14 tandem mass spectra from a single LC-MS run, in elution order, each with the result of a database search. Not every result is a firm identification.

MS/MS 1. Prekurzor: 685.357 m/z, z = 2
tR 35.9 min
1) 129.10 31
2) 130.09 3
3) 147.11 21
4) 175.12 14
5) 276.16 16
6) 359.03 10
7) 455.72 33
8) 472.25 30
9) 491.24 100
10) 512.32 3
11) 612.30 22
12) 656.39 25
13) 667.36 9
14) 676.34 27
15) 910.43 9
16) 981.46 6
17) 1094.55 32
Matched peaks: 147.11 = y1 +K, 276.16 = y2 +E, 472.25 = b4, 910.43 = b8, 455.72 = b8^2+, 981.46 = b9 +A, 491.24 = b9^2+, 1094.55 = b10 +L, 612.30 = b11^2+ +E, 129.10 = y1-18, 130.09 = y1-17, 676.34 = prec-18^2+
Assignment: VRTDHTAEALEK
Probability correct: 90%
Molecular formula: C57H96N18O21
Protein: Efflux pump membrane transporter (mexD, Q88J31)
Protein's organism: Pseudomonas putida
Residues the ladder does not order: V1-D4, H5-E8

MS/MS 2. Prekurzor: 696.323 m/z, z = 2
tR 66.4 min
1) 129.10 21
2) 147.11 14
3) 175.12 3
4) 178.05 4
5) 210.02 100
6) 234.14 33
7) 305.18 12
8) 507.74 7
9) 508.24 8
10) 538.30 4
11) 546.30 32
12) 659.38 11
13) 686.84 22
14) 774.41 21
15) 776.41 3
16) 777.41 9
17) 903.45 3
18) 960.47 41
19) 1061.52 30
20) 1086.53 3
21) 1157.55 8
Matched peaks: 175.12 = y1 +R, 546.30 = y5, 659.38 = y6 +I, 774.41 = y7 +D, 903.45 = y8 +E, 960.47 = y9 +G, 1061.52 = y10 +T
Assignment: GDGTTGEDISANVR
Probability correct: 99%
Molecular formula: C54H90N18O25
Protein: DNA ligase (ligA, Q88F25)
Protein's organism: Pseudomonas putida
Residues the ladder does not order: G1-T4, S10-V13

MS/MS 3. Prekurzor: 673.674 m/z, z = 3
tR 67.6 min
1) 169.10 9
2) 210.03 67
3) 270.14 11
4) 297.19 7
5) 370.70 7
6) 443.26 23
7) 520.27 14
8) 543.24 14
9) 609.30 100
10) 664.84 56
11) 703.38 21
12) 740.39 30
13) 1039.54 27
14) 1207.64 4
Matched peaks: 443.26 = y4, 740.39 = y7 +PAE, 370.70 = y7^2+, 1039.54 = y10 +PTT, 520.27 = y10^2+, 1207.64 = y12 +PA, 543.24 = b6, 270.14 = int(PAT), 297.19 = int(PAK)
Assignment: AAEEAAPATPAPTTPAEPAKQ
Probability correct: 90%
Molecular formula: C87H139N23O32
Protein: Lipoprotein (PP_5661, A0A140FWL3)
Protein's organism: Pseudomonas putida
Residues the ladder does not order: A1-A6, P7-T9, P10-A11, P12-T14, P15-E17, P18-Q21

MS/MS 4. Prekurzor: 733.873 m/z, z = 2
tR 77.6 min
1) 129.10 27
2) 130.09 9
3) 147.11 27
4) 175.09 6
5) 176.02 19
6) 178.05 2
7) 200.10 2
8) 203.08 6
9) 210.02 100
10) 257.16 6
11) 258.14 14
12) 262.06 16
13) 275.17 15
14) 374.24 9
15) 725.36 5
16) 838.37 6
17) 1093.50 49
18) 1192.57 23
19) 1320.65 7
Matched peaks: 147.11 = y1 +K, 275.17 = y2 +Q, 374.24 = y3 +V, 1093.50 = b9, 1192.57 = b10 +V, 1320.65 = b11 +Q, 129.10 = y1-18, 130.09 = y1-17, 257.16 = y2-18, 258.14 = y2-17, 725.36 = prec-17^2+
Assignment: YRVWSASQDVQK
Probability correct: 90%
Molecular formula: C65H99N19O20
Protein: Ecotin (eco, Q88IC7)
Protein's organism: Pseudomonas putida
Residues the ladder does not order: Y1-D9

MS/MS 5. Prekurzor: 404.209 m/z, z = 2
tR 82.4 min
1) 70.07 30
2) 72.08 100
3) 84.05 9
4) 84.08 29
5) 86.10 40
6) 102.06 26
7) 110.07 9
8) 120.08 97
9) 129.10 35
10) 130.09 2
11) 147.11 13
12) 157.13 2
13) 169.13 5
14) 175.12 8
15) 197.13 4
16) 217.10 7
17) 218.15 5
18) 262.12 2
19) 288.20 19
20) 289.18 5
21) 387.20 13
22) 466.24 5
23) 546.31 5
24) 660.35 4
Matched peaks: 147.11 = y1 +K, 218.15 = y2 +A, 289.18 = y3 +A, 546.31 = y5 +AW, 660.35 = y6 +N, 262.12 = b2 +FN, 129.10 = y1-18, 130.09 = y1-17, 84.08 = immonium K-17, 120.08 = immonium F
Assignment: FNAWAAK
Probability correct: 99%
Molecular formula: C39H54N10O9
Protein: Polyamine ABC transporter, periplasmic polyamine-binding protein (PP_0412, Q88QS6)
Protein's organism: Pseudomonas putida
Residues the ladder does not order: A3-W4

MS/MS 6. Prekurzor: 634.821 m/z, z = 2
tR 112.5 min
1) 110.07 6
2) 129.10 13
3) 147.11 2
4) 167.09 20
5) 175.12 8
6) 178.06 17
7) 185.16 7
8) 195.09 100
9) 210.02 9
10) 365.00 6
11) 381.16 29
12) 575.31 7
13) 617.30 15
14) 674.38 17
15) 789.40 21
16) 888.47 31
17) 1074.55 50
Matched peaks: 175.12 = y1 +R, 575.31 = y5, 674.38 = y6 +V, 789.40 = y7 +D, 888.47 = y8 +V, 1074.55 = y9 +W, 195.09 = b2 +GH, 381.16 = b3 +W, 167.09 = a2, 110.07 = immonium H
Assignment: GHWVDVGTLER
Probability correct: 99%
Molecular formula: C56H85N17O17
Protein: N-acetylmuramate alpha-1-phosphate uridylyltransferase (murU, Q88QT2)
Protein's organism: Pseudomonas putida
Residues the ladder does not order: G1-H2, G7-E10

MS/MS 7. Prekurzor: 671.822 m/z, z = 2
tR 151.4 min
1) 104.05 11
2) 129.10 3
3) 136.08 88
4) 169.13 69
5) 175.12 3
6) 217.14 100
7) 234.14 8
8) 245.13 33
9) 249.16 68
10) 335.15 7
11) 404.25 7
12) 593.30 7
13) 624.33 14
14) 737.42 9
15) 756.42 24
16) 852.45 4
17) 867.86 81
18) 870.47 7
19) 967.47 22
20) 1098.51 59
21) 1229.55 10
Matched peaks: 234.14 = y2 +SK, 404.25 = y4 +GI, 624.33 = y6 +GY, 737.42 = y7 +L, 852.45 = y8 +D, 967.47 = y9 +D, 1098.51 = y10 +M, 1229.55 = y11 +M, 245.13 = b2 +IM, 129.10 = y1-18, 217.14 = a2, 104.05 = immonium M, 136.08 = immonium Y
Assignment: IMMDDLGYGISK
Probability correct: 85%
Lower-ranked matches: LMMDDLGYGISK (10%)
Leucine and isoleucine cannot be told apart here.
Molecular formula: C58H95N13O19S2
Protein: Dual-specificity RNA methyltransferase RlmN (rlmN, Q88PK0)
Protein's organism: Pseudomonas putida
Residues the ladder does not order: G7-Y8, G9-I10, S11-K12

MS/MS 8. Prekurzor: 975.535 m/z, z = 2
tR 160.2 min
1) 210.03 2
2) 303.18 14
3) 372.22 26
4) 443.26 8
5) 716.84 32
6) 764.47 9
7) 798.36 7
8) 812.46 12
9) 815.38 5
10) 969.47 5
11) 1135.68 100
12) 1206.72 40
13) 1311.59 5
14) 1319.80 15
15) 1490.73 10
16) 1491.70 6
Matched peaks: 372.22 = y4, 443.26 = y5 +A, 812.46 = y9, 1135.68 = y12 +PLI, 1206.72 = y13 +A, 1319.80 = y14 +L, 815.38 = b8, 798.36 = b8-17
Assignment: ATSNEQLAPLIVQAAAPGAK
Probability correct: 90%
Molecular formula: C85H144N24O28
Protein: 2-dehydropantoate 2-reductase (PP_2325, Q88KG5)
Protein's organism: Pseudomonas putida
Residues the ladder does not order: A1-Q6, P9-I11, V12-A15, P17-K20

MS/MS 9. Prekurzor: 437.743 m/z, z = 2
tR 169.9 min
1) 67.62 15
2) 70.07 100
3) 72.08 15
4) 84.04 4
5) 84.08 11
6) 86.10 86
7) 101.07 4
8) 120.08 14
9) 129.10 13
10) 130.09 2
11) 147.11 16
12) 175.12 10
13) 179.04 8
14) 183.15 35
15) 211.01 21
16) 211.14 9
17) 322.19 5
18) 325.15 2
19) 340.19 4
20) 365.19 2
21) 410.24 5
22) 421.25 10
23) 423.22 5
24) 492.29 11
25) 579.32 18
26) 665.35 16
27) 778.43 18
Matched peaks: 175.12 = y1 +R, 322.19 = y2 +F, 421.25 = y3 +V, 492.29 = y4 +A, 579.32 = y5 +S, 84.04 = a1, 72.08 = immonium V, 86.10 = immonium L/I, 101.07 = immonium Q, 120.08 = immonium F
Assignment: [Gln->pyro-Glu]-QALSAVFR
Probability correct: 99%
Molecular formula: C40H63N11O11
Protein: DNA helicase RecQ (recQ, Q88EE9)
Protein's organism: Pseudomonas putida
Residues the ladder does not order: Q1-L3

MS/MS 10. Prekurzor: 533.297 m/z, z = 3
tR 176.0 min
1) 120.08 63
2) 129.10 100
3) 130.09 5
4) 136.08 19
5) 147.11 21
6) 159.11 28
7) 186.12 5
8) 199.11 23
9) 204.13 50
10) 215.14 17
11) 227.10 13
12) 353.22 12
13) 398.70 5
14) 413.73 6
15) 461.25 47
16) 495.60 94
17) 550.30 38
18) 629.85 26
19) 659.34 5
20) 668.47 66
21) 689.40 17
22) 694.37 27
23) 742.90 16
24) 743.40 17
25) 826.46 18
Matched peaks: 147.11 = y1 +K, 204.13 = y2 +G, 159.11 = y3^2+ +I, 689.40 = y7, 826.46 = y8 +H, 413.73 = y8^2+, 629.85 = y12^2+, 694.37 = y13^2+ +E, 742.90 = y14^2+ +P, 495.60 = y14^3+, 659.34 = b6, 129.10 = y1-18, 130.09 = y1-17, 186.12 = y2-18, 136.08 = immonium Y, 743.40 = y14^2+ M+1
Assignment: IPEGYVLHAMVAIGK
Probability correct: 99%
Molecular formula: C74H120N18O19S
Protein: Oxidoreductase (Nitroreductase family) (PP_4588, Q88E78)
Protein's organism: Pseudomonas putida
Residues the ladder does not order: G4-V6, A9-A12

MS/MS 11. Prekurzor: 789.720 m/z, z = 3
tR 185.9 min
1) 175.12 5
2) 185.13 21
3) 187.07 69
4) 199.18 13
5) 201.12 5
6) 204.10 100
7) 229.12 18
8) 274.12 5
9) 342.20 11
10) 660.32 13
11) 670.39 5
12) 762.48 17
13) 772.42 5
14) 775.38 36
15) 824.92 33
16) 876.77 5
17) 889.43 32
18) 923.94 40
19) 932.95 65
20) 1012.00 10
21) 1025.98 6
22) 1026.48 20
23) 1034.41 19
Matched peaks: 204.10 = y2 +AN, 670.39 = b5, 775.38 = b13^2+, 824.92 = b14^2+ +V, 889.43 = b15^2+ +E, 932.95 = b16^2+ +S, 1025.98 = b17^2+ +W, 187.07 = y2-17, 923.94 = b16-18^2+, 199.18 = a2, 185.13 = int(LA), 201.12 = int(EV-28), 229.12 = int(EV)
Assignment: LLKEWKAEYGSDEVESWLAN
Probability correct: 90%
Molecular formula: C108H159N25O35
Protein: Transcriptional regulator MvaT, P16 subunit (PP_3693, Q88GM8)
Protein's organism: Pseudomonas putida
Residues the ladder does not order: L1-W5, K6-E13, A19-N20

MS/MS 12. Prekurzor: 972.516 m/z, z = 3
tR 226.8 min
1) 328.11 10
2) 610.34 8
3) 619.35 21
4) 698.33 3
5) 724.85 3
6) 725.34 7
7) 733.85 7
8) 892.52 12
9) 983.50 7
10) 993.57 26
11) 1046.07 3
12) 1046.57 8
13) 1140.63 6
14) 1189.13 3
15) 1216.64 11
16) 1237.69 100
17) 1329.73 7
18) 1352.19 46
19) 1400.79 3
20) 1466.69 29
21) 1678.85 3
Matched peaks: 892.52 = y8, 993.57 = y9 +T, 1237.69 = y11 +PF, 619.35 = y11^2+, 1046.07 = y19^2+, 1352.19 = y24^2+, 1678.85 = b15, 610.34 = y11-18^2+, 328.11 = int(PDD)
Assignment: LVPDDWVTRLPNNSAPFTSATVFIVR
Probability correct: 60%

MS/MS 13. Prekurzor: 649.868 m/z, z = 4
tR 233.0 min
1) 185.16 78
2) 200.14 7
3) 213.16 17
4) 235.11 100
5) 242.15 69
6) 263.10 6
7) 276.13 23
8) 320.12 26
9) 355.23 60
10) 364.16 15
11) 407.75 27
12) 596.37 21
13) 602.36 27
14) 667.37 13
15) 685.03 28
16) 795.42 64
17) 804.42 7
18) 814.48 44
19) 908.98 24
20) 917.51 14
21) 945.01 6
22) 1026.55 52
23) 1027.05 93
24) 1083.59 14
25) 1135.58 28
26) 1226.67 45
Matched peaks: 814.48 = y7, 407.75 = y7^2+, 1226.67 = y11, 795.42 = y14^2+ +PEH, 908.98 = y16^2+ +NL, 242.15 = b3 +AGL, 355.23 = b4 +L, 596.37 = b6 +IQ, 364.16 = int(PEH)
Assignment: AGLLIQLANLPEHPESVPINMLVK
Probability correct: 90%
Molecular formula: C118H198N30O33S
Protein: Biotin synthase (bioB, Q88QX2)
Protein's organism: Pseudomonas putida
Residues the ladder does not order: A1-L3, I5-Q6, L7-A8, N9-L10, P11-H13, P14-V17, P18-K24

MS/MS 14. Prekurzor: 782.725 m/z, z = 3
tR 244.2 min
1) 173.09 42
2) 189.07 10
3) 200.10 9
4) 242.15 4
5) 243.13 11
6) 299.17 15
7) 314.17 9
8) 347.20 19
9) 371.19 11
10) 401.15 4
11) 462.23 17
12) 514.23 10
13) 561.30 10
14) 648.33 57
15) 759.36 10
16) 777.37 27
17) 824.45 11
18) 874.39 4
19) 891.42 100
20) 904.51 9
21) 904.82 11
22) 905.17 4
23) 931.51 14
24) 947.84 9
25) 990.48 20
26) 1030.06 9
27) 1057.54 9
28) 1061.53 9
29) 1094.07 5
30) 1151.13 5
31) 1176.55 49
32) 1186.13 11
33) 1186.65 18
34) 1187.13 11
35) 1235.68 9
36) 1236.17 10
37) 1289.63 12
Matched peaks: 347.20 = y3 +ATR, 462.23 = y4 +D, 561.30 = y5 +V, 648.33 = y6 +S, 777.37 = y7 +E, 891.42 = y8 +N, 990.48 = y9 +V, 1061.53 = y10 +A, 1176.55 = y11 +D, 1289.63 = y12 +I, 189.07 = b2 +GM, 759.36 = b7, 1057.54 = b10 +AQV, 874.39 = y8-17, 401.15 = b4-18, 514.23 = b5-18, 173.09 = int(AT), 200.10 = int(AQ), 242.15 = int(IQ), 299.17 = int(QVA)
Assignment: GMETIQVAQVIDAVNESVDATR
Probability correct: 99%
Molecular formula: C97H164N28O37S
Protein: DNA-binding transcriptional dual regulator 2Fe-2S cluster IscR (iscR, Q88PK9)
Protein's organism: Pseudomonas putida
Residues the ladder does not order: G1-M2, E3-V7, A8-V10, A20-R22

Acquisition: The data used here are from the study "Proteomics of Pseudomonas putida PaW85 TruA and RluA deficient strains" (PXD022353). Organism of origin: Pseudomonas putida KT2440. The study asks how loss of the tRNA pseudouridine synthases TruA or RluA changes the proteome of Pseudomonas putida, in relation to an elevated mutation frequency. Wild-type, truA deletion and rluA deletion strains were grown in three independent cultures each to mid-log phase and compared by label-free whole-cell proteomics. Sample details: strain: PaW85 (KT2440 isogenic); material: whole cells; genotype: rluA deletion; medium: M9 glucose + casamino acids; time: mid-log phase. Digestion protease: trypsin. Run on LTQ Orbitrap XL.